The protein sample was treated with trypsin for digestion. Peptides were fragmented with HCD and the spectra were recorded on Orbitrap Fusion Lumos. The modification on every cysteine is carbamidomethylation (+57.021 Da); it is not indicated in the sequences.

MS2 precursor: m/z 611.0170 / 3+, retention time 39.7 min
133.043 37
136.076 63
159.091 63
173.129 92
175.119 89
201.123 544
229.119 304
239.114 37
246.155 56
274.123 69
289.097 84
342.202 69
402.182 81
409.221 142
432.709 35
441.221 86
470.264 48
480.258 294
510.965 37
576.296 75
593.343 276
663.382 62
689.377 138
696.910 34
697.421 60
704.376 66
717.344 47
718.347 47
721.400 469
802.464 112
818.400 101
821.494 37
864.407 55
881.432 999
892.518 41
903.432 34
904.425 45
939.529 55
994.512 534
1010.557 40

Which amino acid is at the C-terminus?
That is arginine (R).

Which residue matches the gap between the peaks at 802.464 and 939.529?
A gap of 137.065 fits histidine (H), residue mass 137.059.

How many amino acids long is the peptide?
Length: 17 residues.

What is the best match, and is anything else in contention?
1. TVTHAVVLAHLICLGAR - almost certain, 99%

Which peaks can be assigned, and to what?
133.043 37 C(cam) immonium
136.076 63 unknown
159.091 63 unknown
173.129 92 a(2)
175.119 89 y(1)
201.123 544 b(2)
229.119 304 unknown
239.114 37 unknown
246.155 56 y(2)
274.123 69 unknown
289.097 84 unknown
342.202 69 unknown
402.182 81 internal-CLGA
409.221 142 unknown
432.709 35 unknown
441.221 86 unknown
470.264 48 y(8)^2+
480.258 294 unknown
510.965 37 unknown
576.296 75 y(5)
593.343 276 unknown
663.382 62 unknown
689.377 138 y(6)
696.910 34 y(13)^2+
697.421 60 unknown
704.376 66 unknown
717.344 47 unknown
718.347 47 unknown
721.400 469 unknown
802.464 112 y(7)
818.400 101 unknown
821.494 37 b(8)
864.407 55 unknown
881.432 999 unknown
892.518 41 b(9)
903.432 34 unknown
904.425 45 unknown
939.529 55 y(8)
994.512 534 unknown
1010.557 40 y(9)
Likely also present: DIICQIAYAR/2 at m/z 611.82, with 229.119 (b(2)) | 342.202 (b(3)) | 409.221 (y(3)) | 480.258 (y(4)) | 593.343 (y(5)) | 721.400 (y(6)) | 881.432 (y(7)) | 994.512 (y(8))